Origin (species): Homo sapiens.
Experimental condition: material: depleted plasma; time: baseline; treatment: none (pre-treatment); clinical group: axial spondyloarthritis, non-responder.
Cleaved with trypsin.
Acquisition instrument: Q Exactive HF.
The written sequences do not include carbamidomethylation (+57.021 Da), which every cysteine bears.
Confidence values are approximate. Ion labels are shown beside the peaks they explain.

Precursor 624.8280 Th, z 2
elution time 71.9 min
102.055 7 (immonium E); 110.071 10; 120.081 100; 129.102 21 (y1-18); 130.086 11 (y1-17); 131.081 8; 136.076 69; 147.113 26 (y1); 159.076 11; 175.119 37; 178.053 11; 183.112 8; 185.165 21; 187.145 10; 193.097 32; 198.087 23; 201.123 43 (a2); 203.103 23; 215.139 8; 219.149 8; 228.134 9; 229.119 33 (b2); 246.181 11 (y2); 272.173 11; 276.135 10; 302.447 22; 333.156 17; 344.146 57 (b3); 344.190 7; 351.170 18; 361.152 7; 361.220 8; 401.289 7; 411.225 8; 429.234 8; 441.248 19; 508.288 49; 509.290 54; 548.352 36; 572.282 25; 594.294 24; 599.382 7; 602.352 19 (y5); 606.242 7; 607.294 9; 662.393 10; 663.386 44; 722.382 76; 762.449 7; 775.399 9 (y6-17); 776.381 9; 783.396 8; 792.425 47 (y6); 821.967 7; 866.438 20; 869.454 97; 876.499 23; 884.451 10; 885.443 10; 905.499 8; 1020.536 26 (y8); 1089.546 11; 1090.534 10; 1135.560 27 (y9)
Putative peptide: IDDIW(kyn)NLEVK, probability 90%
Chemical formula: C56H89N13O19
Theoretical neutral mass: 1247.6398 Da
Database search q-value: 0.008
Organism: Homo sapiens
Observed mass: 1247.641 Da